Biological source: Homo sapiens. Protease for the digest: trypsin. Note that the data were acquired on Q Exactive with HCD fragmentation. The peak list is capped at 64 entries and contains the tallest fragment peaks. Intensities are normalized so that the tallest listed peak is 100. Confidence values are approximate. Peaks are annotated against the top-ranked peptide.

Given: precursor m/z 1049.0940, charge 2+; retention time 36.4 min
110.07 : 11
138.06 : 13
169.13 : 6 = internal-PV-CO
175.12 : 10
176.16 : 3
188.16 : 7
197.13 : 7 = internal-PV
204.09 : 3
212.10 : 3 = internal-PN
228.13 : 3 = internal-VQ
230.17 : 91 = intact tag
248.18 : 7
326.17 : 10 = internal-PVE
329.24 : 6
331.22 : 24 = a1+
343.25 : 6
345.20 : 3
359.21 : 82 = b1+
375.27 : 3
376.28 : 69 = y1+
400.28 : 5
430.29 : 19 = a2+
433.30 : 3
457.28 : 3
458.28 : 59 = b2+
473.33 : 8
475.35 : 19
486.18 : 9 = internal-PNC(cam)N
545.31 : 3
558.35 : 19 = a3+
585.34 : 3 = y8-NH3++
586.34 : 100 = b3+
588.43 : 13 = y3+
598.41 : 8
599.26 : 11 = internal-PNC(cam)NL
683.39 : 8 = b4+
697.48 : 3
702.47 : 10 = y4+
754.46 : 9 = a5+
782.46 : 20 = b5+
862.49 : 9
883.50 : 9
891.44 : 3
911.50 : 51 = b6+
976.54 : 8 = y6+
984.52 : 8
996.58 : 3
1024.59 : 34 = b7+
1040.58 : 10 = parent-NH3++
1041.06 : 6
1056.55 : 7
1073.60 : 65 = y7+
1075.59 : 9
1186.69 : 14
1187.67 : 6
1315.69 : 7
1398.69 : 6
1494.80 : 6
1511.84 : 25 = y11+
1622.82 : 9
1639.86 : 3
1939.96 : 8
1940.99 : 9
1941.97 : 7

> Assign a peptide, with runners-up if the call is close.
(tmt)-EVQPVELPNC(cam)NLVK(tmt)
Estimated probability: 0.99

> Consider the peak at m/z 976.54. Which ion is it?
The ion y6+ accounts for m/z 976.54: the last 6 residues (NCNLVK), charge 1+.